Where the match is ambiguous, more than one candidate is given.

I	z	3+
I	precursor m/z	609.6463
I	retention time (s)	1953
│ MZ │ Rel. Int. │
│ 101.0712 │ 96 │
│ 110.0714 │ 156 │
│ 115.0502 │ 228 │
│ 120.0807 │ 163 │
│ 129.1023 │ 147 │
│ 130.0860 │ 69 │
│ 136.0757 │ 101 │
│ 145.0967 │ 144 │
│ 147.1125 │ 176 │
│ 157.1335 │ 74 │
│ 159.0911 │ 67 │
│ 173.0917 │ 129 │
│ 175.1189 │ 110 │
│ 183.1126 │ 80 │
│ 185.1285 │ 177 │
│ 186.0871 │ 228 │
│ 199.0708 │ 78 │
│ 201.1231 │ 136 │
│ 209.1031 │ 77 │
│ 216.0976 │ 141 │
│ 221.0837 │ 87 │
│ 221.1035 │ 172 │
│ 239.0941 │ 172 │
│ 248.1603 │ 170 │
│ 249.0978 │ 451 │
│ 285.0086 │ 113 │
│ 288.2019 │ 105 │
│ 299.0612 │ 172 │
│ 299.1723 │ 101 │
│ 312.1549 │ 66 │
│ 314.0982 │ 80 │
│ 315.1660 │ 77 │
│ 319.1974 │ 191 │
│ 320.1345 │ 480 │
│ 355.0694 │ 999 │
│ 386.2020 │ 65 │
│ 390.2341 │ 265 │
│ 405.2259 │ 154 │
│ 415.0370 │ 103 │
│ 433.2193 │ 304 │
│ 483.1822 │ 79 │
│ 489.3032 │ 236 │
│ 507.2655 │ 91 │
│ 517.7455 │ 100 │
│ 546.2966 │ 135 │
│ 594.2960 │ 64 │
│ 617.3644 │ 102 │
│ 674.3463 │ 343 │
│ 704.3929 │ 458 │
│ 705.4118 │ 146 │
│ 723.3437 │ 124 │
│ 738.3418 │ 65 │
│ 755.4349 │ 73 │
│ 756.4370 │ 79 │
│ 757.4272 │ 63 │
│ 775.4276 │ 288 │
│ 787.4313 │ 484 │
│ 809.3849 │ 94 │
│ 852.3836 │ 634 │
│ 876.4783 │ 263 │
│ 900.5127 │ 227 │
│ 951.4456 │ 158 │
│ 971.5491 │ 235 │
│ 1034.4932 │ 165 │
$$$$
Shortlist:
* [+43.0058]-AALAHSEEVTASQVAATK | secure
Formula: C76H127N23O29
Calculated monoisotopic mass: 1825.9170 Da
Error: +0.0 ppm
Explained intensity: 41%
Cleavages seen: 16 of 17
Interpreted peaks: b8 852.38, y7 704.39, y8 775.43, y4 390.23, y9 876.48, y5 489.30, b1 115.05, b2 186.09, y3 319.20, y1 147.11, y2 248.16, b10-H2O 1034.49, b9 951.45, imm(H) 110.07, y1-H2O 129.10, b7 723.34, y6 617.36, b3 299.17, b10-H2O^2+ 517.75, imm(Q) 101.07, b5 507.27, int. HSEE 483.18, int. SQV 315.17, y1-NH3 130.09, int. ASQV 386.20, b6 594.30

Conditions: Origin (species): Homo sapiens. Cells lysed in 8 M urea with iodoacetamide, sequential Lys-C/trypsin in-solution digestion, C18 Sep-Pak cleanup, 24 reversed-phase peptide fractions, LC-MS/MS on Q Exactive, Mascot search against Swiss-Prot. Recorded for this sample: run type: fraction series; strain: MHCC97H; material: cells; health: hepatocellular carcinoma; method: Q Exactive, data-dependent LC-MS/MS. Fragmentation: HCD.